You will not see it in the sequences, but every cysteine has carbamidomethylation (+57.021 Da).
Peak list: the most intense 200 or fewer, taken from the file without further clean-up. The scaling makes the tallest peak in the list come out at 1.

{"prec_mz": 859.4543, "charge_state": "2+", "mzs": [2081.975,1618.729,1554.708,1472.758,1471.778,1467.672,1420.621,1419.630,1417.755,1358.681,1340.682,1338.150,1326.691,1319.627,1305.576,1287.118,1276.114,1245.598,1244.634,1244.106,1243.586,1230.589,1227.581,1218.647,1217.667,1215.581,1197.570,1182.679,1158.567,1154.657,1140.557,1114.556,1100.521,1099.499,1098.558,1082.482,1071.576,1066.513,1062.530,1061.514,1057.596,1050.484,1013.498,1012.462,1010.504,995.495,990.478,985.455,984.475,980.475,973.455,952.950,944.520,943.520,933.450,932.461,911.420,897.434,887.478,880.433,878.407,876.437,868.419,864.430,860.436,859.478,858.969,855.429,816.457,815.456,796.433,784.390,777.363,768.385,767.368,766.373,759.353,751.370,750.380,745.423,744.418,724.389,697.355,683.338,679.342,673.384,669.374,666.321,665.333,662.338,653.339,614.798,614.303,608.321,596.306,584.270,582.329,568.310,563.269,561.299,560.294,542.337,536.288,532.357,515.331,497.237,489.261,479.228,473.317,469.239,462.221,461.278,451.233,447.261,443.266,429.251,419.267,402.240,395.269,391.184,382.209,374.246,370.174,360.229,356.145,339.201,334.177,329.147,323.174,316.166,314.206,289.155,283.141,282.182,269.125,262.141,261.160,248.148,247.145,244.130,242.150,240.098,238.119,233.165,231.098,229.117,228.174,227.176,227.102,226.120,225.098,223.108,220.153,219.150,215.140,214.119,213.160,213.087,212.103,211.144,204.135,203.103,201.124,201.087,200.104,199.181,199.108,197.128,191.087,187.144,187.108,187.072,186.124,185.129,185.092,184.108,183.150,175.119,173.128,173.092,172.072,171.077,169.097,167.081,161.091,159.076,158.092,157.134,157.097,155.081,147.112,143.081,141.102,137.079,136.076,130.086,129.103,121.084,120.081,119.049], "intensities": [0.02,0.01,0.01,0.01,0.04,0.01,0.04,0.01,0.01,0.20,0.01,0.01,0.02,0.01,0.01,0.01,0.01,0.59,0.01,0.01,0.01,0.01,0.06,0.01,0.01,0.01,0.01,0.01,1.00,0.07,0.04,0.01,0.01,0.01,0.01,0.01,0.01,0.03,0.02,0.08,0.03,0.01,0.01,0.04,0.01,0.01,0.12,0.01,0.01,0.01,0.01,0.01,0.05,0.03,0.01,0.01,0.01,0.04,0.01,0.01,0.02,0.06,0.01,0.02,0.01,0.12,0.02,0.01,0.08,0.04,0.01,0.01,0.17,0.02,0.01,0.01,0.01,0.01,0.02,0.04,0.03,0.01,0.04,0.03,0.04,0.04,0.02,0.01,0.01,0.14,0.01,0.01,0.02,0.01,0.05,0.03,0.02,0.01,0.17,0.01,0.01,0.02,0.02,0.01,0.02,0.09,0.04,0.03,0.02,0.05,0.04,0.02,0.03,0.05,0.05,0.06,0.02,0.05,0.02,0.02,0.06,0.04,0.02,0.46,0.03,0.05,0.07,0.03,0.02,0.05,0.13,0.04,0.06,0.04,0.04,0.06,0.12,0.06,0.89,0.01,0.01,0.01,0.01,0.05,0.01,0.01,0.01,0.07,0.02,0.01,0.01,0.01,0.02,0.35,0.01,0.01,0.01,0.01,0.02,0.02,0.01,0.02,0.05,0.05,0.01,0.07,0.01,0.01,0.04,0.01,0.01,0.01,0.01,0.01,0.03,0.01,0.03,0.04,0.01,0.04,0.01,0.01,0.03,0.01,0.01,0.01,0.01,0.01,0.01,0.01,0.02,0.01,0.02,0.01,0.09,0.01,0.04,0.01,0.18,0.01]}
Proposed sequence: VFLLSPANVDVTAEDK - 0.99
Share of listed intensity explained: 68% | Backbone bonds with an ion: 14 of 15 | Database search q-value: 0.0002 | From protein: Cell division protein SepF (sepF2, A0ABY3Z9D7) | Species: Streptomyces rimosus
Interpreted peaks:
1158.57	y11
247.15	b2
1245.60	y12
360.23	b3
219.15	a2
1358.68	y13
120.08	F immonium
563.27	y5
777.36	y7
662.34	y6
314.21	internal LLS
990.48	y9
261.16	internal FL
497.24	internal PANVD
1061.51	y10
227.18	internal LL
199.18	internal LL-CO
283.14	internal PAN
382.21	internal PANV
876.44	y8
1227.58	y12-H2O
248.15	b2 isotope
262.14	y2
201.09	internal AE
201.12	internal LS
233.17	internal FL-CO
596.31	internal PANVDV
462.22	y4
1140.56	y11-H2O
173.09	internal TA
1471.78	y14
129.10	y1-H2O
374.25	internal FLL
185.09	internal SP
169.10	internal PA
329.15	internal NVD
461.28	internal FLLS
147.11	y1
370.17	internal SPAN
542.34	b5-H2O
391.18	y3
141.10	internal PA-CO
614.30	y12-H2O++
220.15	a2 isotope
473.32	b4
1340.68	y13-H2O
157.10	internal SP-CO
173.13	internal LS-CO
130.09	y1-NH3
155.08	internal TA-H2O
167.08	internal SP-H2O
759.35	y7-H2O
186.12	internal NV-CO
973.46	y9-NH3
244.13	y2-H2O
121.08	F immonium isotope
214.12	internal NV

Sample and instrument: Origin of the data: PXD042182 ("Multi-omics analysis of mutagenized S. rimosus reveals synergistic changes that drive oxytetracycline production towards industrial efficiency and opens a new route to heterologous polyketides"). Sampled organism(s): Streptomyces rimosus subsp. rimosus. Digestion enzyme: trypsin. Instrument: Q Exactive HF. Peaks come from MaxQuant's processed lists, in which most multiply charged fragments are given as 1+.